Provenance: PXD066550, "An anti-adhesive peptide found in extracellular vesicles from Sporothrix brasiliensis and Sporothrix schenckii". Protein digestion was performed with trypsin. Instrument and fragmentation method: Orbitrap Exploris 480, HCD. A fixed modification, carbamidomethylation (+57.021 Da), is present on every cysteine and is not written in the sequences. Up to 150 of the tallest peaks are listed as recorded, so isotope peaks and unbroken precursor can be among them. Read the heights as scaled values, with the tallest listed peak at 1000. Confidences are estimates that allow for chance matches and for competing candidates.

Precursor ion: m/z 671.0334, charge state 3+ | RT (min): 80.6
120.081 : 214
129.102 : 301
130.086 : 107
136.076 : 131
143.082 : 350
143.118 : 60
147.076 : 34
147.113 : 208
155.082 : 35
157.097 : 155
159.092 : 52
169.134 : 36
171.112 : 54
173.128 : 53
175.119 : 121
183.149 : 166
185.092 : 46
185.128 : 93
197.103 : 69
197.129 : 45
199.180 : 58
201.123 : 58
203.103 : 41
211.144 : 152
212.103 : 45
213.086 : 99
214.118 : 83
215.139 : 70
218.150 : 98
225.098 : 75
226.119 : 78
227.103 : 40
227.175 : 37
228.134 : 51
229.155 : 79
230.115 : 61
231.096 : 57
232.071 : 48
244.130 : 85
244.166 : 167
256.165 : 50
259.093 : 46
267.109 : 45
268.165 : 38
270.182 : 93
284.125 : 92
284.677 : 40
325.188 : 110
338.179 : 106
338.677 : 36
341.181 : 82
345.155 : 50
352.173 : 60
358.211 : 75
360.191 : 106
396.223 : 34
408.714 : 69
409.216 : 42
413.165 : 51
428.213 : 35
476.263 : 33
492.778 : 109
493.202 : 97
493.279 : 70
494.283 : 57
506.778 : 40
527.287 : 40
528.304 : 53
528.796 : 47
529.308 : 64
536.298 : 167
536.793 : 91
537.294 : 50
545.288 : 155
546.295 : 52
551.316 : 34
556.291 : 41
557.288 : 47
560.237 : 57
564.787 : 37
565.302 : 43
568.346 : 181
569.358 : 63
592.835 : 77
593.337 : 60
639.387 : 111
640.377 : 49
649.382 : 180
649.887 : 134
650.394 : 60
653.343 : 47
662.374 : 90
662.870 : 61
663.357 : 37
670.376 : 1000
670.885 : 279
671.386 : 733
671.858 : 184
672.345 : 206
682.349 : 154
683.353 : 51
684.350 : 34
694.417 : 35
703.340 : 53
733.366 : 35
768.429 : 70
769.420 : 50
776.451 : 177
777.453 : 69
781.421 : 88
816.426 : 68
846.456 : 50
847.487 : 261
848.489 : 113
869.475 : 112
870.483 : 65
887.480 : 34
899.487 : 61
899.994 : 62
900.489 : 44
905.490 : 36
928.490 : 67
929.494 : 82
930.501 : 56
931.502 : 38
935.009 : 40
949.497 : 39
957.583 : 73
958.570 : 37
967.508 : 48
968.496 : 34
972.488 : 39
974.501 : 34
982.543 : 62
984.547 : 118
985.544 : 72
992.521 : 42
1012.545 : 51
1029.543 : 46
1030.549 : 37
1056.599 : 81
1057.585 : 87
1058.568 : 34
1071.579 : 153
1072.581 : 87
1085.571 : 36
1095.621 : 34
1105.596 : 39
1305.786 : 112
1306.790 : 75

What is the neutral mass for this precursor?
2010.078 Da. Working: subtract the proton mass 1.00728 from the m/z, then multiply by 3.

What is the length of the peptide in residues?
Length: 18 residues.

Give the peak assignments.
147.113 y1; 244.166 y2; 358.211 y3; 568.346 y5; 284.677 y5 2+; 639.387 y6; 768.429 y7; 869.475 y8; 982.543 y9; 1095.621 y10; 1305.786 y12; 899.487 y16 2+; 935.009 y17 2+; 143.082 b1; 214.118 b2; 1029.543 b9; 129.102 y1-H2O; 130.086 y1-NH3; 341.181 y3-NH3; 551.316 y5-NH3; 325.188 PIN internal; 396.223 APIN internal; 493.202 PEEH internal; 703.340 PEEHPI internal; 870.483 y8 iso1; 899.994 y16 2+ iso1; 900.489 y16 2+ iso2; 1030.549 b9 iso1; 1306.790 y12 iso1

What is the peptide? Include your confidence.
(+43.01)-VAPEEHPILLTEAPINPK
Posterior probability: 0.90

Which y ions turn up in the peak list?
y1, y2, y3, y5, y6, y7, y8, y9, y10, y12, y16 and y17.